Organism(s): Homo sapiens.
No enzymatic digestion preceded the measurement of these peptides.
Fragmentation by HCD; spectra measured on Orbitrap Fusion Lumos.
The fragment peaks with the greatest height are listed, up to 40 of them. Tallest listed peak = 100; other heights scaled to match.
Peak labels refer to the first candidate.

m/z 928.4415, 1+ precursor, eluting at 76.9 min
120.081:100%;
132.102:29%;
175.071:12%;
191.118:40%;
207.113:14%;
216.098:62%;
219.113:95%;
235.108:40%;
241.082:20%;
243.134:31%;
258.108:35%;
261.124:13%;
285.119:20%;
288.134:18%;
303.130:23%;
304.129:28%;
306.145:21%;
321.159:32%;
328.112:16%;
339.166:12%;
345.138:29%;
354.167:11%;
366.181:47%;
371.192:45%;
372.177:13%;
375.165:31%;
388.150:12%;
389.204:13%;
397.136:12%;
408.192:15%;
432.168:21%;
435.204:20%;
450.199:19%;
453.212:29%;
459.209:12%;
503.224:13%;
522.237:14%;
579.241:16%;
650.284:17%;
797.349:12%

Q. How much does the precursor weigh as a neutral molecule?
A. From (m/z − 1.00728) × 1 we get 927.434 Da.

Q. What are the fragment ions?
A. F immonium 120.081 | y1 132.102 | internal SS 175.071 | a2 191.118 | internal FS-28 207.113 | internal SQ 216.098 | b2 219.113 | internal FS 235.108 | y2-18 243.134 | internal QE 258.108 | internal SSQ-18 285.119 | internal AFS-18 288.134 | internal SSQ 303.130 | internal AFS 306.145 | internal SQE 345.138 | b3 366.181 | y3-18 371.192 | y3 389.204 | b4-18 435.204 | internal FSSQ 450.199 | b4 453.212 | y4-17 459.209 | b5-18 522.237 | b7 797.349

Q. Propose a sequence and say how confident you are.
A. FAFSSQEL (99%)

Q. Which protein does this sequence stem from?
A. mRNA decay activator protein ZFP36L1 (ZFP36L1, Q07352), residues 251 to 258.

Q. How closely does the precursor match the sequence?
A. Theoretical m/z = 928.4411, thus error = +0.5 ppm.

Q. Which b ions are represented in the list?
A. b2, b3, b4 and b7.